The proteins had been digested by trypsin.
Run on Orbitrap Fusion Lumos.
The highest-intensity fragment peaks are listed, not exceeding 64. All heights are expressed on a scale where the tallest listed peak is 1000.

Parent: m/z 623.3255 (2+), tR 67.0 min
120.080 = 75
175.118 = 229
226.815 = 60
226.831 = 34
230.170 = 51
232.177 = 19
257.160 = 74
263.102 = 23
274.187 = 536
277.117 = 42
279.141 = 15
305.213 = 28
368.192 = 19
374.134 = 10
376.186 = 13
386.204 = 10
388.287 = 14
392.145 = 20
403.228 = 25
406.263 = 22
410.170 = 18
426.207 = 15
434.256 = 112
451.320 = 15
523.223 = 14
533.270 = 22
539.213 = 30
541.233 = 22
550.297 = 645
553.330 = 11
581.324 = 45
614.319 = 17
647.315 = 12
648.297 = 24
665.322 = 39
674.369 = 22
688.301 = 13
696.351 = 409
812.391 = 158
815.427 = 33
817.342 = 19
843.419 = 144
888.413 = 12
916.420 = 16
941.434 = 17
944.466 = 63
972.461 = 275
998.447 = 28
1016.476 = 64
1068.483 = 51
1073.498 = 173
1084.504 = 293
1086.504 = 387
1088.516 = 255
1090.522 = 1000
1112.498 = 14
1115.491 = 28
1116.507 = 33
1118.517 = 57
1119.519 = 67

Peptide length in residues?
Its length is 7 residues.

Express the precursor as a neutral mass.
Result 1244.636 Da; calc: (m/z − 1.00728) × 2.

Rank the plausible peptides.
[TMTpro]-EFDFEVR (secure, 99%)

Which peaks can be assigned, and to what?
120.080 is immonium F | 175.118 is y1 | 257.160 is y2-NH3 | 263.102 is int. FD | 274.187 is y2 | 277.117 is int. FE | 305.213 is cleaved tag | 374.134 is int. DFE-H2O | 376.186 is int. FEV | 386.204 is y3-NH3 | 392.145 is int. DFE | 403.228 is y3 | 406.263 is a1 | 410.170 is int. FDF | 434.256 is b1 | 533.270 is y4-NH3 | 539.213 is int. FDFE | 550.297 is y4 | 553.330 is a2 | 581.324 is b2 | 614.319 is precursor-H2O^2+ | 647.315 is y5-H2O | 648.297 is y5-NH3 | 665.322 is y5 | 696.351 is b3 | 812.391 is y6 | 815.427 is a4 | 843.419 is b4 | 944.466 is a5 | 972.461 is b5

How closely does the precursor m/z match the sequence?
Calculated m/z 623.3254 implies an error of +0.2 ppm.